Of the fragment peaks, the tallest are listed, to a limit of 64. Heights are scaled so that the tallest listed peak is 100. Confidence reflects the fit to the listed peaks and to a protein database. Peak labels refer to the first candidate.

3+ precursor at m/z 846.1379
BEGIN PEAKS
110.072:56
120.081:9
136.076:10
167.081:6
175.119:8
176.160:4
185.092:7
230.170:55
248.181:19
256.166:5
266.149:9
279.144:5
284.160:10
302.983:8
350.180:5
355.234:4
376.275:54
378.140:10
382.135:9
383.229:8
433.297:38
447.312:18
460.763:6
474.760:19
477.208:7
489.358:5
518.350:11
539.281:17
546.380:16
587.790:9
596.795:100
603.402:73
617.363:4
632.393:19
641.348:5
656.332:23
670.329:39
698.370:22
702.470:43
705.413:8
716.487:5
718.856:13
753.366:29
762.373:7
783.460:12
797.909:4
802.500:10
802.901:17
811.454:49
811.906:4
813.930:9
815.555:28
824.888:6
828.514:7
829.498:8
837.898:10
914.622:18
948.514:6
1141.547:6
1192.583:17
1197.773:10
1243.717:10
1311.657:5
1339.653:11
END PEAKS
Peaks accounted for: 596.795 [b8^2]; 603.402 [y4]; 110.072 [H immonium]; 230.170 [intact tag]; 376.275 [y1]; 811.454 [b5]; 702.470 [y5]; 670.329 [b9^2]; 433.297 [y2]; 753.366 [b11-H2O^2]; 815.555 [y6]; 698.370 [b4]; 474.760 [b6^2]; 914.622 [y7]; 1192.583 [b8]; 802.901 [b12-H2O^2]; 539.281 [b7^2]; 546.380 [y3]; 718.856 [b10^2]; 783.460 [a5]; 1339.653 [b9]; 136.076 [Y immonium]; 284.160 [internal PSV]; 1197.773 [y10]; 382.135 [internal HED]; 587.790 [b8-H2O^2]; 120.081 [F immonium]; 266.149 [internal PSV-H2O]; 383.229 [internal PSVV]; 185.092 [internal PS]; 762.373 [b11^2]; 948.514 [b6]; 167.081 [internal PS-H2O]; 641.348 [b3]; 1311.657 [a9]; 811.906 [b12^2]
ID: (+229.16)-TFYGLHEDFPSVVLVGLGK(+229.16) [confident]
Modified residues: a TMT 6/10/11-plex tag on the N-terminus and a TMT 6/10/11-plex tag on K19 | Molecular formula: C115[13C]8H188N24[15N]2O31 | Source protein: Cytosol aminopeptidase (LAP3, A0A3Q2HRL1) | Location: 111-129

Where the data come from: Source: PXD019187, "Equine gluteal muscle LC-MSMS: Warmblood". The sample was taken from Equus caballus. Recorded for this sample: strain: Warmblood; material: gluteus medius muscle; mixed groups: myofibrillar myopathy and control horses in one TMT10 set; extract: RIPA buffer protein extract, tryptic peptides. Digestion: trypsin. Acquisition was done on Q Exactive HF.